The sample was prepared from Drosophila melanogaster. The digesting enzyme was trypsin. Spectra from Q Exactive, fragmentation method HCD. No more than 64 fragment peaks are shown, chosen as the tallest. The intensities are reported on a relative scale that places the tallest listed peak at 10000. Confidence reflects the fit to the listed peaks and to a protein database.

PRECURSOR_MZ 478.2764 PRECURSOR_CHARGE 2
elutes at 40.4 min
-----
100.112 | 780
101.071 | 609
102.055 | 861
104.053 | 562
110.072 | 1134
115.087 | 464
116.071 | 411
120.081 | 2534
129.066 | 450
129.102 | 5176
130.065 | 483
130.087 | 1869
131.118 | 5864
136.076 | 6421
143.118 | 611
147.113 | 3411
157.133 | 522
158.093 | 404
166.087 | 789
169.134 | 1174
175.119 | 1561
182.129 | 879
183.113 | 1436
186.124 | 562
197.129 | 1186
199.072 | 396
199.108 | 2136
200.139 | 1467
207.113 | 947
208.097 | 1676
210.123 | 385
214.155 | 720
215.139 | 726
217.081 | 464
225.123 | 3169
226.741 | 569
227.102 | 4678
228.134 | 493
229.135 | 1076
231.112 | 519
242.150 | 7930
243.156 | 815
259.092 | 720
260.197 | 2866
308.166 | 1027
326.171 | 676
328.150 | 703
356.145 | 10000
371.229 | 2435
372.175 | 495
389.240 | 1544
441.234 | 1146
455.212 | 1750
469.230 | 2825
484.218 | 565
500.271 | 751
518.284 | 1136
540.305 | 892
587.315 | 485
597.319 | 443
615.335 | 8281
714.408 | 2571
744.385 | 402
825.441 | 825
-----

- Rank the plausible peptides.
  IQVPEELK 99%

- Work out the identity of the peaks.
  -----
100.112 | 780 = ?
101.071 | 609 = Q immonium
102.055 | 861 = E immonium
104.053 | 562 = ?
110.072 | 1134 = ?
115.087 | 464 = ?
116.071 | 411 = ?
120.081 | 2534 = ?
129.066 | 450 = ?
129.102 | 5176 = y1-H2O
130.065 | 483 = ?
130.087 | 1869 = y1-NH3
131.118 | 5864 = ?
136.076 | 6421 = ?
143.118 | 611 = ?
147.113 | 3411 = y1
157.133 | 522 = ?
158.093 | 404 = ?
166.087 | 789 = ?
169.134 | 1174 = ?
175.119 | 1561 = ?
182.129 | 879 = ?
183.113 | 1436 = ?
186.124 | 562 = ?
197.129 | 1186 = ?
199.072 | 396 = ?
199.108 | 2136 = ?
200.139 | 1467 = ?
207.113 | 947 = ?
208.097 | 1676 = ?
210.123 | 385 = ?
214.155 | 720 = a2
215.139 | 726 = ?
217.081 | 464 = ?
225.123 | 3169 = b2-NH3
226.741 | 569 = ?
227.102 | 4678 = ?
228.134 | 493 = ?
229.135 | 1076 = ?
231.112 | 519 = ?
242.150 | 7930 = b2
243.156 | 815 = ?
259.092 | 720 = ?
260.197 | 2866 = y2
308.166 | 1027 = ?
326.171 | 676 = internal VPE
328.150 | 703 = ?
356.145 | 10000 = internal PEE
371.229 | 2435 = y3-H2O
372.175 | 495 = internal EEL
389.240 | 1544 = y3
441.234 | 1146 = ?
455.212 | 1750 = internal VPEE
469.230 | 2825 = internal PEEL
484.218 | 565 = ?
500.271 | 751 = y4-H2O
518.284 | 1136 = y4
540.305 | 892 = ?
587.315 | 485 = ?
597.319 | 443 = y5-H2O
615.335 | 8281 = y5
714.408 | 2571 = y6
744.385 | 402 = ?
825.441 | 825 = y7-NH3
-----

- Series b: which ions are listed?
  b2.

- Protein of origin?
  cAMP-dependent protein kinase type II regulatory subunit (Pka-R2, P81900), residues 9 to 16.

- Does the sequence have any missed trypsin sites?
  There are none.